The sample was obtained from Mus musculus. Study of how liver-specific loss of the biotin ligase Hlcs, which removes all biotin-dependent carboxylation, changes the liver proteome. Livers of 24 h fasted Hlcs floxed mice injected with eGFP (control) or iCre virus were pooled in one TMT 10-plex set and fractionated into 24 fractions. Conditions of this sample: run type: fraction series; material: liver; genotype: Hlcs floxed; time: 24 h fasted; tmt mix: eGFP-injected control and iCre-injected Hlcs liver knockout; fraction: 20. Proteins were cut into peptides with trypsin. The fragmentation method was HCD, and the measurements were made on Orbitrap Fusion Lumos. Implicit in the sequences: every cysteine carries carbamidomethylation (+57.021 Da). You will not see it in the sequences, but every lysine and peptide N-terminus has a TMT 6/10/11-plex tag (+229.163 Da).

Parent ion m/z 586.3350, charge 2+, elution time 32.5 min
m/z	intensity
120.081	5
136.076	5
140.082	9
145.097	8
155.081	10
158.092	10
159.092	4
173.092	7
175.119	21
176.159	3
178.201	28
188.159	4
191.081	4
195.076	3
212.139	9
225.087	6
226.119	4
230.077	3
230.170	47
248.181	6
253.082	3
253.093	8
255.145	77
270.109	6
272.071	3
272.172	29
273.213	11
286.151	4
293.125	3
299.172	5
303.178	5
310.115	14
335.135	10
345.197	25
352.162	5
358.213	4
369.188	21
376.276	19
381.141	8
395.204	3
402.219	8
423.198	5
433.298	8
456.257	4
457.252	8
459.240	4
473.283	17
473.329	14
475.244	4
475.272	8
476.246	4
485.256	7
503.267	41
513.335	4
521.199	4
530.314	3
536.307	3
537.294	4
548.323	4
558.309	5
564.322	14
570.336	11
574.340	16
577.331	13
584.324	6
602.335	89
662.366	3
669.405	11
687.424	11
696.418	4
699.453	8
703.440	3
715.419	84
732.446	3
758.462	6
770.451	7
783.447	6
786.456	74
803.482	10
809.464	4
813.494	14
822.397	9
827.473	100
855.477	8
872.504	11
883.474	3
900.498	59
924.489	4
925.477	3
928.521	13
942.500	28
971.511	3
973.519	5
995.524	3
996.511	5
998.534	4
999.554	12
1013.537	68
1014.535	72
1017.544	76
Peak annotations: 175.12 [y_1 +R] | 272.17 [y_2 +P] | 457.25 [y_4 +AN] | 570.34 [y_5 +L] | 669.41 [y_6 +V] | 770.45 [y_7 +T] | 827.47 [y_8 +G] | 345.20 [b_1 +D] | 402.22 [b_2 +G] | 503.27 [b_3 +T] | 602.34 [b_4 +V] | 715.42 [b_5 +L] | 786.46 [b_6 +A] | 900.50 [b_7 +N] | 158.09 [y_1-NH3] | 255.15 [y_2-NH3] | 369.19 [y_3-NH3] | 809.46 [y_8-H2O] | 485.26 [b_3-H2O] | 584.32 [b_4-H2O] | 883.47 [b_7-NH3] | 475.27 [a_3] | 574.34 [a_4] | 687.42 [a_5] | 758.46 [a_6] | 872.50 [a_7] | 577.33 [parent-H2O²⁺] | 299.17 [LAN internal] | 230.17 [cleaved tag]
Assignment: DGTVLANPR
Assignment confidence: 99%
Could also be: none found
Mods: only the fixed ones
Precursor mass error: -0.5 ppm
Intensity explained: 54%
Backbone bonds with an ion: 8 of 8
Order not shown by the fragments: none